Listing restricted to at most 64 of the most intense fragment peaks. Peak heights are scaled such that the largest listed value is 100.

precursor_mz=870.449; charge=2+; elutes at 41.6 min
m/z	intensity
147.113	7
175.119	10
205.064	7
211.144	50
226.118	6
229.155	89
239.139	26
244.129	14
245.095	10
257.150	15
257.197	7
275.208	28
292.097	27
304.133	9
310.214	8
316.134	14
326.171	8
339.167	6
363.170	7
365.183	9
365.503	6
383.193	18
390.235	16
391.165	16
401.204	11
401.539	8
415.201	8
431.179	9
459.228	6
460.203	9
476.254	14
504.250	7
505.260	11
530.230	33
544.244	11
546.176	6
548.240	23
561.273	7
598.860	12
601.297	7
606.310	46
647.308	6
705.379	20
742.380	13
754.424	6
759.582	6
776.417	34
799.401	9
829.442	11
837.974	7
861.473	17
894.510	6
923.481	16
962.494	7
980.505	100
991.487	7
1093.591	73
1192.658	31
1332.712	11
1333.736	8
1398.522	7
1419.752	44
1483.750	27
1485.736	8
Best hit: (+42.01)-TISGM(+15.99)VLGFAVTDDKK (prob. 85%)
Theoretical neutral mass: 1738.8811 Da | Intensity explained: 73% | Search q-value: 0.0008 | Organism: Flavobacterium johnsoniae | Neutral mass: 1738.883 Da | Stretches of unproven order: T1-I2, S3-G4
Matched peaks:
147.113 → y1
275.208 → y2
390.235 → y3
505.260 → y4
606.310 → y5
705.379 → y6
776.417 → y7
923.481 → y8
980.505 → y9
1093.591 → y10
1192.658 → y11
1483.750 → y14
742.380 → y14(2+)
257.150 → b2
401.204 → b4
548.240 → b5
647.308 → b6
257.197 → y2-18
962.494 → y9-18
1332.712 → y13-64
1419.752 → y14-64
239.139 → b2-18
326.171 → b3-18
383.193 → b4-18
530.230 → b5-18
799.401 → b8-18
229.155 → a2
205.064 → int. GM(+15.99)
244.129 → int. DK
292.097 → int. SGM(+15.99)
304.133 → int. GM(+15.99)V
391.165 → int. SGM(+15.99)V
431.179 → int. VTDD
460.203 → int. TDDK

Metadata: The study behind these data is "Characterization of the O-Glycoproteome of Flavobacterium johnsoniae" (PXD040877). Sample: Flavobacterium johnsoniae UW101. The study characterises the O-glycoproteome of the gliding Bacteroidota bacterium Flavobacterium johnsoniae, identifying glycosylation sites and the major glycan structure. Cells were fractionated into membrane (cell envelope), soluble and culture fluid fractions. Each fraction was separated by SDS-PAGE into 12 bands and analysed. Sample conditions: strain: UW101; extract: SDS-PAGE gel bands, trypsin digest. The proteins had been digested by trypsin. Acquisition instrument: Orbitrap Fusion Lumos.